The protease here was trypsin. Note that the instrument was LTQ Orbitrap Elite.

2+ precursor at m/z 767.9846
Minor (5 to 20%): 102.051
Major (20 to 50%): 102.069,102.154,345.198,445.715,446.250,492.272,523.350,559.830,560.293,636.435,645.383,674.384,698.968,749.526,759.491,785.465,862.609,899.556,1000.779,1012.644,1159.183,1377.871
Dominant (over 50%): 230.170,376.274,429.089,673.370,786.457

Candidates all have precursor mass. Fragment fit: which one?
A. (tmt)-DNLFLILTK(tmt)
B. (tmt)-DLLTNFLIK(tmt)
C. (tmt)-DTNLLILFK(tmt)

Candidate C: (tmt)-DTNLLILFK(tmt). Matches (b and y ions) = 2 for A, 4 for B and 12 for C.

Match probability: 99%
Identified fragments: whole tag = 230.17; b1 = 345.20; y1 = 376.27; b2 = 446.25; y2 = 523.35; b3 = 560.29; y3 = 636.44; a4 = 645.38; b4 = 673.37; y4 = 749.53; precursor-NH3++ = 759.49; b5 = 786.46; y5 = 862.61; b6 = 899.56; b7 = 1012.64